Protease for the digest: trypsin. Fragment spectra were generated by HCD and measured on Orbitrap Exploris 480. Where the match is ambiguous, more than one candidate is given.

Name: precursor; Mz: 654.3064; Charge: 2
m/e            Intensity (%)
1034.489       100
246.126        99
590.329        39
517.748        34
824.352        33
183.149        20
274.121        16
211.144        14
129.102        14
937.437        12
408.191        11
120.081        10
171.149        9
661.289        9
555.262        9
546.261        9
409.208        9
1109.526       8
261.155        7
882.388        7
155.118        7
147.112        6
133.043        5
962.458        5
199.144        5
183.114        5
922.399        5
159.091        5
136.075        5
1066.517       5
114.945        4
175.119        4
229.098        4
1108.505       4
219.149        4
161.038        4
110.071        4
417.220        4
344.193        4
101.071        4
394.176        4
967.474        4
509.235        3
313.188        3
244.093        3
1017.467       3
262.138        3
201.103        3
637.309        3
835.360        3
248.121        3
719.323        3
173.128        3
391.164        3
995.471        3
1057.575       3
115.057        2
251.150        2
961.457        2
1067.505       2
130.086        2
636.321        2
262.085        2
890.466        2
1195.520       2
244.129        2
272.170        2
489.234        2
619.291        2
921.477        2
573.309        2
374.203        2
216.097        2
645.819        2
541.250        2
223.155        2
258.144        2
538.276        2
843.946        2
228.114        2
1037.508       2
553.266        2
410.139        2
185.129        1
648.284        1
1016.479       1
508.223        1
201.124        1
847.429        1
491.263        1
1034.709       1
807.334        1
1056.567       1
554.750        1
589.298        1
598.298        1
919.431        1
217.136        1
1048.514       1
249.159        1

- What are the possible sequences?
  C[Carbamidomethyl]IPLYDENQR
Estimated confidence: high

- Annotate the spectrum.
  101.07 → imm Q
133.04 → a1
136.08 → imm Y
175.12 → y1
183.15 → int(IP-28)
211.14 → int(IP)
216.10 → int(EN-28)
244.09 → int(EN)
246.13 → a2
274.12 → b2
417.22 → y3
489.23 → int(PLYD)
509.24 → y8-17^2+
517.75 → y8^2+
546.26 → y4
661.29 → y5
824.35 → y6
919.43 → y7-18
937.44 → y7
1016.48 → y8-18
1017.47 → y8-17
1034.49 → y8

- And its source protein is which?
  Insulinase (Peptidase family M16) (BILFYP9_01162, A0A6N2SL58, Bacteroides intestinalis), residues 373 to 382 (shared; other genes: 6).